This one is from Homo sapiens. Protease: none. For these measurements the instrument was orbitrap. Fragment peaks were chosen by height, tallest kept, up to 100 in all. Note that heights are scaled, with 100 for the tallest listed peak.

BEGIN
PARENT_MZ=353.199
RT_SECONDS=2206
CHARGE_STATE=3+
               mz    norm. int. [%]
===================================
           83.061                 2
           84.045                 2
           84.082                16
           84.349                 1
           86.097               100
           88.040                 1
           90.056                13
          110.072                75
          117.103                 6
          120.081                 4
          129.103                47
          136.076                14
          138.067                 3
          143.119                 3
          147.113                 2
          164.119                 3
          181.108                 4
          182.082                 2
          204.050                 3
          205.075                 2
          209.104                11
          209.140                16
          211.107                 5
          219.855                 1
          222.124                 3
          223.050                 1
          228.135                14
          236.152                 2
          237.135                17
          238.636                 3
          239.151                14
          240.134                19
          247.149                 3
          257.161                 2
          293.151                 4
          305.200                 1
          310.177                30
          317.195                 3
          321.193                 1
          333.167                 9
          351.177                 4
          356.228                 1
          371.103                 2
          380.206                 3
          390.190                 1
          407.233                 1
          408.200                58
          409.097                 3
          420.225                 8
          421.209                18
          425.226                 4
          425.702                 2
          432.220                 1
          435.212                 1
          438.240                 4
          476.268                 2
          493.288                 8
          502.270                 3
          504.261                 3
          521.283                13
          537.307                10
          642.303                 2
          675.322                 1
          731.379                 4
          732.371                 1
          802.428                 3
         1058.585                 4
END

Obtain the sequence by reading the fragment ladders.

Precursor m/z 353.199 at 3+ works out to 1056.575 Da neutral mass.

y series, C-terminal end first, starting from the mass of water plus a proton (19.018):
y1 182.082: +163.064 = Y
y2 310.177: +128.095 = K
y3 438.240: +128.063 = Q
y4 537.307: +99.067 = V
From the last y ion to the intact peptide (MH+): 520.28 = a gap that this step does not resolve

The b series is read from the N-terminus and starts from a proton (1.007):
b2 237.135: +236.128 = a gap, perhaps H + V
b3 351.177: +114.042 = N
b4 408.200: +57.023 = G
b5 521.283: +113.083 = L/I

Reading, N- to C-terminus: [gap 236.128]NGLVQKY (unresolved stretches are given as masses). L stands for leucine or isoleucine, which have the same mass.

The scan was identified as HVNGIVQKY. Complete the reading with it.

The gap of 236.128 is HV, calculated 236.127.
Its calculated mass is 1056.572 Da, and the precursor gives 1056.575.

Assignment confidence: confident, 99%
Ions assigned: 182.082 (y1 +Y), 310.177 (y2 +K), 438.240 (y3 +Q), 537.307 (y4 +V), 237.135 (b2 +HV), 351.177 (b3 +N), 408.200 (b4 +G), 521.283 (b5 +I), 293.151 (y2-17), 420.225 (y3-18), 421.209 (y3-17), 211.107 (y3-17^2), 333.167 (b3-18), 390.190 (b4-18), 504.261 (b5-17), 731.379 (b7-17), 209.140 (a2), 380.206 (a4), 493.288 (a5), 228.135 (int. VQ), 257.161 (int. QK), 356.228 (int. VQK), 84.045 (Imm-Q-17), 84.082 (Imm-K-17), 86.097 (Imm-L/I), 110.072 (Imm-H), 136.076 (Imm-Y)